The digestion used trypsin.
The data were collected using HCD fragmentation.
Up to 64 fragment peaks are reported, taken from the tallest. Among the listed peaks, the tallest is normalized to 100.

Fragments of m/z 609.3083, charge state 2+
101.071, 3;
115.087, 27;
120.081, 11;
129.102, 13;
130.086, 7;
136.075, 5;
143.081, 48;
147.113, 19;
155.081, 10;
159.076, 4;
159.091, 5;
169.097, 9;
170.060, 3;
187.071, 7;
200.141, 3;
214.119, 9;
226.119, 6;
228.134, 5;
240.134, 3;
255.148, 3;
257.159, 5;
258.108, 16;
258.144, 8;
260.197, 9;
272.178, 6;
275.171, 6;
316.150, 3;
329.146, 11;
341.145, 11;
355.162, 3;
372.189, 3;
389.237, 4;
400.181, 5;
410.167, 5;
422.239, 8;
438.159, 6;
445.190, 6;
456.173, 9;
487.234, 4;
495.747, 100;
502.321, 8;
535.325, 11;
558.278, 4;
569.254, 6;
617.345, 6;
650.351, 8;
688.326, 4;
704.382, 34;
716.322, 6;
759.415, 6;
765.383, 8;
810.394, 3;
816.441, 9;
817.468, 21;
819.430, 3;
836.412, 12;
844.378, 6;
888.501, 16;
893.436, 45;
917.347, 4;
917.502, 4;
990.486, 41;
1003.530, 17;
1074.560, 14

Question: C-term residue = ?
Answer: Lysine, symbol K.

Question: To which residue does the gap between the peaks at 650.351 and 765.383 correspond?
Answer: The gap equals 115.032 and corresponds to aspartate (D), which has a residue mass of 115.027.

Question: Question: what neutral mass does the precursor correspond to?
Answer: In daltons, 1216.602, from (m/z − 1.00728) × 2.

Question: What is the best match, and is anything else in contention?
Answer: GGLPGADDLFQK (confident)

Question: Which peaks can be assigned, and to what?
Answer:
- 147.11: y1
- 275.17: y2
- 422.24: y3
- 535.33: y4
- 650.35: y5
- 765.38: y6
- 836.41: y7
- 893.44: y8
- 990.49: y9
- 495.75: y9++
- 228.13: b3
- 129.10: y1-H2O
- 130.09: y1-NH3
- 257.16: y2-H2O
- 258.14: y2-NH3
- 487.23: y9-NH3++
- 200.14: a3
- 155.08: int. PG
- 159.08: int. AD-CO
- 187.07: int. AD
- 226.12: int. PGA
- 341.15: int. PGAD
- 456.17: int. PGADD
- 569.25: int. PGADDL
- 101.07: imm(Q)
- 120.08: imm(F)

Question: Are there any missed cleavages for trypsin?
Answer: Count: 0.

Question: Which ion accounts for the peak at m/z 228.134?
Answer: It is b3 at m/z 228.134: the first 3 residues (GGL), charge 1+.

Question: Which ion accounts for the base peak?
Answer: Peak m/z 495.747 -> y9++: the last 9 residues (PGADDLFQK), charge 2+.

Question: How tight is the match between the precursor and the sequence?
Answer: m/z calculated: 609.3117. Resulting error: -5.5 ppm.